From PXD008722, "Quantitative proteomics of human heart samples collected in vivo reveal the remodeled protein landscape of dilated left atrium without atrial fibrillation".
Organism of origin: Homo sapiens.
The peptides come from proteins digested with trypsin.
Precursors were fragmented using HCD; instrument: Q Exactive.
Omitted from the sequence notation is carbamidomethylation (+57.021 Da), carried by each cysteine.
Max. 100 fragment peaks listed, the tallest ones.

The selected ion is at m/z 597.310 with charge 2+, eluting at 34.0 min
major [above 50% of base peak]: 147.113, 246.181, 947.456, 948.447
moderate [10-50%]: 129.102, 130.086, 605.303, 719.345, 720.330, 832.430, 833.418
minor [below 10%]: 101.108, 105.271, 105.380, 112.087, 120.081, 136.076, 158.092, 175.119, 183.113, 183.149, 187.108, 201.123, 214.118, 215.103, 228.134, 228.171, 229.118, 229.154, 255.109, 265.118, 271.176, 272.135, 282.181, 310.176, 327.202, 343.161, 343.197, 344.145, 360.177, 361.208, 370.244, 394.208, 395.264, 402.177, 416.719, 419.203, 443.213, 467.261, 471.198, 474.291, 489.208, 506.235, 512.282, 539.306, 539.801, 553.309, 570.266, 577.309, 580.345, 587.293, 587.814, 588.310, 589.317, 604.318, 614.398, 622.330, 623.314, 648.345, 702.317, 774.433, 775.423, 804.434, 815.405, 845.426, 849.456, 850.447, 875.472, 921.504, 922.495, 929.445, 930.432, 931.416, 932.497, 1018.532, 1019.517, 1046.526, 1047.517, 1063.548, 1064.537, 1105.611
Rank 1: DRFSVN[+0.9840]LDVK
Confidence: 70%
Lower-ranked matches: DRFSVNLDVK as its M+1 isotope (30%)
Either deamidation, or the instrument picked a heavier isotope.
Organism: Homo sapiens
Neutral mass: 1192.605 Da
Annotation for the leading candidate: 101.108 = immonium K, 112.087 = immonium R-NH3, 120.081 = immonium F, 129.102 = y1-H2O, 130.086 = y1-NH3, 147.113 = y1, 187.108 = int(SV), 201.123 = int(N[+0.9840]L-CO), 215.103 = int(VN[+0.9840]), 228.171 = y2-H2O, 229.118 = int(N[+0.9840]L), 229.154 = y2-NH3, 246.181 = y2, 255.109 = b2-NH3, 272.135 = b2, 343.197 = y3-H2O, 344.145 = int(N[+0.9840]LD), 361.208 = y3, 402.177 = b3-NH3, 419.203 = b3, 443.213 = int(VN[+0.9840]LD), 474.291 = y4, 489.208 = b4-NH3, 506.235 = b4, 539.801 = y9++, 577.309 = a5, 587.293 = b5-H2O, 588.310 = p-H2O++, 589.317 = y5, 605.303 = b5, 702.317 = b6-H2O, 720.330 = b6, 775.423 = y7, 815.405 = b7-H2O, 833.418 = b7, 922.495 = y8, 930.432 = b8-H2O, 931.416 = b8-NH3, 948.447 = b8, 1019.517 = a9, 1047.517 = b9